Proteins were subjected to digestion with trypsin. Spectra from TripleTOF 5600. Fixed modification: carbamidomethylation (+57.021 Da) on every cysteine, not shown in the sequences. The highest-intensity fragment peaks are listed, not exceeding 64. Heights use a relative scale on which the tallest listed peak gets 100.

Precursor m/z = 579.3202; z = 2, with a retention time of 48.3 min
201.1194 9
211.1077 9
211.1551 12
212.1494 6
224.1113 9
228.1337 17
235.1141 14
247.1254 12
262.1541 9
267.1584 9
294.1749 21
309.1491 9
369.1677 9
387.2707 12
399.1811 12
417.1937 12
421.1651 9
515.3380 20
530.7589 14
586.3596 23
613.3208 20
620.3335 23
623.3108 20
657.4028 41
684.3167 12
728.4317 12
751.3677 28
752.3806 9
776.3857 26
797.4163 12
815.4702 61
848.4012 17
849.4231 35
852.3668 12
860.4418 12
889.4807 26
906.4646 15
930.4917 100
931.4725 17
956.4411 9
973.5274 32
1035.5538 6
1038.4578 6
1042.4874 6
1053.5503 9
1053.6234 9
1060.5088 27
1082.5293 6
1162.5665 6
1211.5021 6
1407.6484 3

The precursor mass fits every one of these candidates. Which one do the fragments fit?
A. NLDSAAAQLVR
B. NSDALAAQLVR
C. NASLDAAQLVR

Best fit: A

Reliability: 99%
Fragment ions:
* 211.1077 = b(2)-NH3
* 228.1337 = b(2)
* 387.2707 = y(3)
* 515.3380 = y(4)
* 586.3596 = y(5)
* 657.4028 = y(6)
* 728.4317 = y(7)
* 815.4702 = y(8)
* 930.4917 = y(9)